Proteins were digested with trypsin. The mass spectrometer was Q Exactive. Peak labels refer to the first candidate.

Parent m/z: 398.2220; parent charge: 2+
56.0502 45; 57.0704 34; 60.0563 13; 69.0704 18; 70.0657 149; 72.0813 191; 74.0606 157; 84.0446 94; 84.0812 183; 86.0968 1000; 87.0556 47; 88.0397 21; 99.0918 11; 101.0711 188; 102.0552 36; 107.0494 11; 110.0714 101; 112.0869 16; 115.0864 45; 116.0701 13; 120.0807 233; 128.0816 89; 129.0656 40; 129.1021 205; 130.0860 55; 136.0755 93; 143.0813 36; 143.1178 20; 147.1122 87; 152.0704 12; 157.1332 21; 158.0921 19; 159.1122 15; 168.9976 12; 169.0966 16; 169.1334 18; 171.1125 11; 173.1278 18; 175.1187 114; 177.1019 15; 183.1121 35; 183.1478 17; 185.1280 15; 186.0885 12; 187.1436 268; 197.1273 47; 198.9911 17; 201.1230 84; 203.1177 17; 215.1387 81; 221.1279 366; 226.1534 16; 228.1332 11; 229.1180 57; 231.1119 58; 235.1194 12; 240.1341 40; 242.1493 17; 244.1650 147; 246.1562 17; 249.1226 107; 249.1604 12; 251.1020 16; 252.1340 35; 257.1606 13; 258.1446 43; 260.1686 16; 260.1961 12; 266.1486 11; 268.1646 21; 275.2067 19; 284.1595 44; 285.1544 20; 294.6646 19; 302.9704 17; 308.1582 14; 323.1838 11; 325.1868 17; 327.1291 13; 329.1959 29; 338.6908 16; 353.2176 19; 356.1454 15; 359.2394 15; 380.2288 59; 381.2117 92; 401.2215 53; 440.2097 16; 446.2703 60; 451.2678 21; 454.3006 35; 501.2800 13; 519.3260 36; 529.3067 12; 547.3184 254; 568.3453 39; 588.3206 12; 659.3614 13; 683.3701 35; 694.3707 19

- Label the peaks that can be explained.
  * 175.1187 = y(1)
* 246.1562 = y(2)
* 359.2394 = y(3)
* 446.2703 = y(4)
* 547.3184 = y(5)
* 249.1226 = b(2)
* 158.0921 = y(1)-NH3
* 529.3067 = y(5)-H2O
* 338.6908 = y(6)-H2O²⁺
* 231.1119 = b(2)-H2O
* 74.0606 = a(1)
* 221.1279 = a(2)
* 86.0968 = imm L/I
* 112.0869 = imm R-NH3
* 120.0807 = imm F

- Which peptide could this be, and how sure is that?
  TFTSLAR - confident
Likely interfering peptide: LDNPIPK [z=2] - y(1) 147.1122, b(2) 229.1180, y(2) 244.1650, b(4) 440.2097, y(4) 454.3006, y(5) 568.3453, y(6) 683.3701